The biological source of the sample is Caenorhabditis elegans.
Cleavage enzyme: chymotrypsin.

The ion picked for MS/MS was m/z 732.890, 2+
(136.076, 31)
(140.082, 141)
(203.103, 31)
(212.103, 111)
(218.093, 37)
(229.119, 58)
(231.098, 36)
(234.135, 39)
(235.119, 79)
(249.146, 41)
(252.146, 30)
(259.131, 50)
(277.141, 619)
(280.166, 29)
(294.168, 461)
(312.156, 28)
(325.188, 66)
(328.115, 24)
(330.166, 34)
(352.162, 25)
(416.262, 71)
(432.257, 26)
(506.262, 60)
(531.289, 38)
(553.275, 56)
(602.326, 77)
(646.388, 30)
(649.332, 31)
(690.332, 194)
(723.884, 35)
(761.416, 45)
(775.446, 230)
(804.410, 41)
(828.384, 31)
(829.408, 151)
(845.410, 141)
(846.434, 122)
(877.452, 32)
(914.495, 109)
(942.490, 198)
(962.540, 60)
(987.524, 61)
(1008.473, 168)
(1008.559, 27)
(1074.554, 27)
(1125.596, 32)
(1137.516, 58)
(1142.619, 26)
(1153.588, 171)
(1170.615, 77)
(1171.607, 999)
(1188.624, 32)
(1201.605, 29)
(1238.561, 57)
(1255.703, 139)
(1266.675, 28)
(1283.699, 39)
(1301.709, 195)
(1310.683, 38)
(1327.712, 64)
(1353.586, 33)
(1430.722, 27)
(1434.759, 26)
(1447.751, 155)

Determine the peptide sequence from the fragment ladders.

Precursor: m/z 732.890; charge: 2+; neutral mass: 1463.765 Da.

From the C-terminus, the y series, with water plus one proton (19.018) as its origin:
y 506.262: +487.244 = an unassigned stretch
y 775.446: +269.184 = tentatively L/I + R, order unknown
y 987.524: +212.078 = tentatively D + P, order unknown
y 1074.554: +87.030 = S
y 1171.607: +97.053 = P
y 1327.712: +156.105 = R
Remainder from the last y ion to MH+: 137.06 = H

Reading the b ions from the N-terminus, with a proton (1.007) as the start:
b2 294.168: +293.161 = tentatively H + R, order unknown
b 690.332: +396.164 = an unassigned stretch
b 846.434: +156.102 = R
b 1170.615: +324.181 = an unassigned stretch
b 1283.699: +113.084 = L/I
From: last b ion; to: whole peptide (MH+ - H2O); difference: 163.06 = Y

Given the precursor mass, the b ion at 846.434 and the y ion at 506.262 break bonds that are 113.08 apart: L/I
Given the precursor mass, the b ion at 1170.615 and the y ion at 506.262 break bonds that are 211.10 apart: tentatively N + P, order unknown

Reading, N- to C-terminus: HRPS<gap 212.078>RL<gap 211.10>LY (unresolved stretches are given as masses). Any L could be I.

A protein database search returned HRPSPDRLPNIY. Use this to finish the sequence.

PD accounts for the 212.078 gap (calc. 212.080).
PN accounts for the 211.10 gap (calc. 211.096).
Its calculated mass is 1463.763 Da, and the precursor gives 1463.765.

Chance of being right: 99%
Annotated peaks:
136.076: Imm-Y
212.103: int(PN)
277.141: b2-NH3
294.168: b2
325.188: int(LPN)
506.262: y4
553.275: int(PSPDR)
690.332: b6
723.884: prec-H2O++
775.446: y6
829.408: b7-NH3
846.434: b7
942.490: b8-NH3
987.524: y8
1074.554: y9
1142.619: a10
1153.588: b10-NH3
1170.615: b10
1171.607: y10
1255.703: a11
1266.675: b11-NH3
1283.699: b11
1310.683: y11-NH3
1327.712: y11